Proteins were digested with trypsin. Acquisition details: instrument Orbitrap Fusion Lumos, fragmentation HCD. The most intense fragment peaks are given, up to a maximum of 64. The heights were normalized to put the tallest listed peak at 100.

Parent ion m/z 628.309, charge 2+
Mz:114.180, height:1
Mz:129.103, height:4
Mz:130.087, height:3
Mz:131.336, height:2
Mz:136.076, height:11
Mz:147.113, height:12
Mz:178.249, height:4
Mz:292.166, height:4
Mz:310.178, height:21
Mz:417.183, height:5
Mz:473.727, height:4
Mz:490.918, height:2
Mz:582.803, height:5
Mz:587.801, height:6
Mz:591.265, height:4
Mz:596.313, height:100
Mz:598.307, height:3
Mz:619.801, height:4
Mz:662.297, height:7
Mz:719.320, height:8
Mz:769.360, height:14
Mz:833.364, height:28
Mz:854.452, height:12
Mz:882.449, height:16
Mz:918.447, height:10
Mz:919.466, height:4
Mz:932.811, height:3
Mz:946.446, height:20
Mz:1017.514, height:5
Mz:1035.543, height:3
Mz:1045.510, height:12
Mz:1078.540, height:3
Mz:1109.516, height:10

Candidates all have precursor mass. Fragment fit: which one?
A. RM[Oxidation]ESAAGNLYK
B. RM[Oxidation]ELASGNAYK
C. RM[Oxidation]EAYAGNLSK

A fits best. The b and y ions that match come to 10 for A, 5 for B and 2 for C.

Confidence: 99%
Interpreted peaks: prec-CH4SO++ = 596.31, b(8)+ = 833.36, y(2)+ = 310.18, b(9)+ = 946.45, b(9)-CH4SO+ = 882.45, b(8)-CH4SO+ = 769.36, y(1)+ = 147.11, b(10)-CH4SO+ = 1045.51, imm. Y = 136.08, a(9)+ = 918.45, b(10)+ = 1109.52, b(7)+ = 719.32, b(6)+ = 662.30, b(8)++ = 417.18, b(9)++ = 473.73, y(2)-H2O+ = 292.17, prec-NH3++ = 619.80, y(1)-H2O+ = 129.10, b(5)+ = 591.27, y(1)-NH3+ = 130.09